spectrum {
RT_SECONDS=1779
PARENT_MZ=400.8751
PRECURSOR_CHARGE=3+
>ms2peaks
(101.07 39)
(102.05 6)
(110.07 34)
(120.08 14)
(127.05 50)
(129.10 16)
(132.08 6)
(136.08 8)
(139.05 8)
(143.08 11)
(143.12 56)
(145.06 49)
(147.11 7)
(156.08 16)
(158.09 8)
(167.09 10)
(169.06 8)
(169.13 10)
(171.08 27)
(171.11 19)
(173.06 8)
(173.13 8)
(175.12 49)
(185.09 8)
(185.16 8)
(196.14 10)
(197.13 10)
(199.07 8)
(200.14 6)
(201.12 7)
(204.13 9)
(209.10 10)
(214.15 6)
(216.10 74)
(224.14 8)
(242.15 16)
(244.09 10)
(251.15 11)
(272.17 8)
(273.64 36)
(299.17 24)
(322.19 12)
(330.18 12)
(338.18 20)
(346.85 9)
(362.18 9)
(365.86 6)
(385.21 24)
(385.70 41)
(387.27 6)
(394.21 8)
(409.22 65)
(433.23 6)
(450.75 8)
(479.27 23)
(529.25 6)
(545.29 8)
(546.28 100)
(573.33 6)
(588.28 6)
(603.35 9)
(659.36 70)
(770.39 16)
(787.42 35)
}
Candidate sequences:
1) [Carbamidomethyl]-DAGLQLHAYR (prob. 55%)
2) D[Carbamidomethyl]AGLQLHAYR (prob. 35%)
The doubt is over which residue is modified.
Source protein: Aspartate aminotransferase, mitochondrial (GOT2, P08907)
Protein positions: 142-151
Taxon: Equus caballus
Measured neutral mass: 1199.603 Da
Peak identities (best match): y4 (546.28), a2 (216.10), y5 (659.36), y3 (409.22), GL-CO internal (143.12), y1 (175.12), a1 (145.06), y6-NH3^2+ (385.70), immonium Q (101.07), y4^2+ (273.64), y6 (787.42), immonium H (110.07), GLQ internal (299.17), y8^2+ (479.27), y2 (338.18), GL internal (171.11), LQ internal (242.15), y6-NH3 (770.39), LHA internal (322.19), y5^2+ (330.18), LH internal (251.15), HA internal (209.10), b2 (244.09), y7^2+ (450.75), immonium Y (136.08), y6^2+ (394.21), y1-NH3 (158.09), b1 (173.06), y4-NH3 (529.25), LQ-CO internal (214.15)

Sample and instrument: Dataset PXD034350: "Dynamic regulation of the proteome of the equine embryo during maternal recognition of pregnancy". The sample was prepared from Equus caballus. Experimental condition: material: embryo (conceptus). The peptides result from digestion with trypsin. Spectra from Q Exactive HF, fragmentation method HCD.